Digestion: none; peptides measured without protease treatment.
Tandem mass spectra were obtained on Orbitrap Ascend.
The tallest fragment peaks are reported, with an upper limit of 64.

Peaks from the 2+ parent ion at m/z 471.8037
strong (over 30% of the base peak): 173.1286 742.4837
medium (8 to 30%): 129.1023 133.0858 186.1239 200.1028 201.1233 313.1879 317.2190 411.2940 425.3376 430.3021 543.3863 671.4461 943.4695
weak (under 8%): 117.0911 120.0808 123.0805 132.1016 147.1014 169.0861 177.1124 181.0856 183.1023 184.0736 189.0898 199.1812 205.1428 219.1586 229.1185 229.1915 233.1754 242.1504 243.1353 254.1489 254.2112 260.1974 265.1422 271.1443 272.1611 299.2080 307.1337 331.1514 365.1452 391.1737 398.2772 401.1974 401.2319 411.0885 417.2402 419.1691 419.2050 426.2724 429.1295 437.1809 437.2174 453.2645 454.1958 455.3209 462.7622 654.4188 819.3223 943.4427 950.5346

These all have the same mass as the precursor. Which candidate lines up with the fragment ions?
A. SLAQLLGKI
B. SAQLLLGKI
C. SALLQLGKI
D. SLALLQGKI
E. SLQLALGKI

(A)
The b and y ions that match come to 9 for A, 5 for B, 6 for C, 7 for D and 6 for E.

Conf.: 99%
Matched peaks: 132.1016 = y1; 173.1286 = a2; 186.1239 = int GK; 200.1028 = int AQ; 201.1233 = b2; 242.1504 = int QL; 254.1489 = b3-18; 260.1974 = y2; 272.1611 = b3; 299.2080 = y3-18; 313.1879 = int LAQ; 317.2190 = y3; 426.2724 = int LAQL; 430.3021 = y4; 543.3863 = y5; 654.4188 = y6-17; 671.4461 = y6; 742.4837 = y7